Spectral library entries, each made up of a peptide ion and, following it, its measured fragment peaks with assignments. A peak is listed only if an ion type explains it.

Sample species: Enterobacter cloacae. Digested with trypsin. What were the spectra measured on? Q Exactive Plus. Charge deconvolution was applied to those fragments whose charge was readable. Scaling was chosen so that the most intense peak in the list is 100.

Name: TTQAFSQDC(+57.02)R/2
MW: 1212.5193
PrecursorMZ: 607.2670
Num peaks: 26
84.045 17 imm(Q-NH3)
101.072 53 imm(Q)
112.088 3 imm(R-NH3)
120.082 18 imm(F)
158.093 3 y1-NH3
175.108 17 a2
175.120 17 y1
185.093 21 b2-H2O
203.103 18 b2
301.152 6 int TQA
313.151 19 b3-H2O
331.161 9 b3
335.148 57 y2
347.173 3 int QAF
384.190 5 b4-H2O
402.200 13 b4
450.178 13 y3
561.209 3 y4-NH3
578.235 15 y4
648.241 3 y5-NH3
665.269 71 y5
812.337 100 y6
883.374 96 y7
993.426 34 y8-H2O
994.413 18 y8-NH3
1011.432 38 y8
How sure: 0.99

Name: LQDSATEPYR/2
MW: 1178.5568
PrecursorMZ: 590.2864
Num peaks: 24
84.045 11 imm(E-H2O)
86.097 100 imm(L/I)
88.040 3 imm(D)
101.072 13 imm(Q)
102.056 5 imm(E)
112.088 4 imm(R-NH3)
136.076 18 imm(Y)
158.092 2 y1-NH3
175.120 27 y1
214.155 5 a2
225.124 12 b2-NH3
242.150 19 b2
357.177 6 b3
418.208 5 y3-NH3
435.233 18 y3
524.738 10 y9-H2O++
564.278 4 y4
665.325 18 y5
719.343 3 y6-NH3
736.366 11 y6
823.389 31 y7
921.392 2 y8-NH3
938.422 91 y8
1049.452 14 y9-NH3
How sure: 0.99

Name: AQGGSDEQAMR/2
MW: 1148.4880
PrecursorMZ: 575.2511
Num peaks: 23
84.045 3 imm(E-H2O)
101.072 2 imm(Q)
158.093 2 y1-NH3
172.108 3 a2
175.119 10 y1
183.077 23 b2-NH3
186.088 2 int QG
200.103 25 b2
257.125 3 b3
306.160 3 y2
377.198 5 y3
488.234 1 y4-NH3
505.258 8 y4
616.287 1 y5-H2O
634.300 13 y5
749.321 7 y6
836.353 8 y7
893.376 12 y8
932.384 2 y9-H2O
933.379 3 y9-NH3
950.401 100 y9
1060.451 12 y10-H2O
1061.428 9 y10-NH3
How sure: 0.99

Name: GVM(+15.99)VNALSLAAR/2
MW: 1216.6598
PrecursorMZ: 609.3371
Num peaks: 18
86.097 100 imm(L/I)
87.056 8 imm(N)
104.054 20 imm(M)
112.087 3 imm(R-NH3)
129.103 38 a2
157.098 18 b2
175.120 24 y1
240.136 4 b3-CH4SO
246.157 5 y2
304.132 39 b3
317.195 6 y3
430.280 4 y4
499.297 4 y5-H2O
517.312 17 y5
630.394 21 y6
701.428 32 y7
815.476 68 y8
914.543 39 y9
How sure: 0.99